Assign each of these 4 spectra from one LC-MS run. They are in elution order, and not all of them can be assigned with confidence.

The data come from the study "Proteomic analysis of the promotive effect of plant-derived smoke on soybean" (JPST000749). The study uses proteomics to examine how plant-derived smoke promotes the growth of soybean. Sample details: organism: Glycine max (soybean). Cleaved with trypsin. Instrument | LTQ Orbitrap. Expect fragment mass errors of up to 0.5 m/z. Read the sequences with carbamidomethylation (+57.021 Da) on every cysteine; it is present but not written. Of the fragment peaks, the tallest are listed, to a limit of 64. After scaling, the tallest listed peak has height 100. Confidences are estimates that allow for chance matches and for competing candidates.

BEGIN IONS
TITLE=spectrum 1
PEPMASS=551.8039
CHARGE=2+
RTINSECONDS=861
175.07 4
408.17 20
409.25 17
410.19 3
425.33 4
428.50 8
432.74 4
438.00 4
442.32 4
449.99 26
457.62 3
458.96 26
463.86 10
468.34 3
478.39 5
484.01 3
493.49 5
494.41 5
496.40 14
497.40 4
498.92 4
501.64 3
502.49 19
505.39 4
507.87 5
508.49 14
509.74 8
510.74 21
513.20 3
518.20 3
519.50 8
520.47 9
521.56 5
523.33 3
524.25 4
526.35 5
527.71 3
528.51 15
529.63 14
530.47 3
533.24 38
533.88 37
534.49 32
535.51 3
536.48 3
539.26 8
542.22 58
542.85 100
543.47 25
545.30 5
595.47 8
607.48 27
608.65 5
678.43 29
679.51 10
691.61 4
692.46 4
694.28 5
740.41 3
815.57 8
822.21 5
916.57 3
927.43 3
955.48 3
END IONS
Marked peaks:
* 425.33 = b4
* 449.99 = y8-H2O²⁺
* 458.96 = y8²⁺
* 478.39 = b5-H2O
* 496.40 = b5
* 497.40 = b5 13C
* 502.49 = y9²⁺
* 508.49 = y4
* 542.85 = precursor-H2O²⁺
* 595.47 = b6
* 607.48 = y5
* 608.65 = y5 13C
* 678.43 = y6
* 679.51 = y6 13C
* 815.57 = y7
* 916.57 = y8
Proposed sequence: VSTHAVVYAR (firm)

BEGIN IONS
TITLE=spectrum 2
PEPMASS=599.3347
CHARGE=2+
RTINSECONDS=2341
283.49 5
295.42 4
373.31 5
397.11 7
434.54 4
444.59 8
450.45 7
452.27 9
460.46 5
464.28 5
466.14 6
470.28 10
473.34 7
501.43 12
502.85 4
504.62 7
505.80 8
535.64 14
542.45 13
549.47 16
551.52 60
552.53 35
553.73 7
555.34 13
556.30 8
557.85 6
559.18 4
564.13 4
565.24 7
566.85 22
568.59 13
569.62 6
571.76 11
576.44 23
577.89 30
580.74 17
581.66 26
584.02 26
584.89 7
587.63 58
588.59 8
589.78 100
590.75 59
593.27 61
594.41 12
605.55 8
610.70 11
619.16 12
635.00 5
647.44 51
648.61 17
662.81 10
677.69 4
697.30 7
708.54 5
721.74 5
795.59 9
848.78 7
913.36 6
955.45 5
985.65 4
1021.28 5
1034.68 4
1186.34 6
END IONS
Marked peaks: no ion series assigned
Proposed sequence: no confident match

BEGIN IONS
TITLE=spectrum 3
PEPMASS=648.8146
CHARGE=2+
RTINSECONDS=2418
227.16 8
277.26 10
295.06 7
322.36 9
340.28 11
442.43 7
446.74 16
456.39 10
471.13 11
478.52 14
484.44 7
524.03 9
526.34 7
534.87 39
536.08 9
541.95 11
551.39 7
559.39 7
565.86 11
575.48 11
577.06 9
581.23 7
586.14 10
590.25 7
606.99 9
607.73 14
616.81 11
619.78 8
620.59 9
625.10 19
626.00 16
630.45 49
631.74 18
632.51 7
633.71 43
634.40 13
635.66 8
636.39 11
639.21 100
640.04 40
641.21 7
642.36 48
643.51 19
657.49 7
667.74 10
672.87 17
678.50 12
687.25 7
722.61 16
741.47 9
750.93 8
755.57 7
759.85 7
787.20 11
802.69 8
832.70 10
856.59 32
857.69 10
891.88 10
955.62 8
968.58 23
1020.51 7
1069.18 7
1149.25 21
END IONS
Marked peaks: no ion series assigned
Proposed sequence: unassigned

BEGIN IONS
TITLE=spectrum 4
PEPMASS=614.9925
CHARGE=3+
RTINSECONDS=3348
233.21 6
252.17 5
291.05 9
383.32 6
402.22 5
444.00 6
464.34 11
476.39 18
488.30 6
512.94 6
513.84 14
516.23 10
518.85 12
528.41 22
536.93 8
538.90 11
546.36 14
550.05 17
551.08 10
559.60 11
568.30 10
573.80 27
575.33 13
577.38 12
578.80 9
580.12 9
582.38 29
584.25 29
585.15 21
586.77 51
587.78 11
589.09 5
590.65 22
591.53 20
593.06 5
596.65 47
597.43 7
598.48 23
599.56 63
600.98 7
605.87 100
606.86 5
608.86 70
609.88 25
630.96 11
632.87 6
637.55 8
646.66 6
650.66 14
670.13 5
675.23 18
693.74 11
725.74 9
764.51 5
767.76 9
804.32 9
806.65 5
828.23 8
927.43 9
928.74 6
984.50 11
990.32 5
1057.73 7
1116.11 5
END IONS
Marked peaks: no ion series assigned
Proposed sequence: unassigned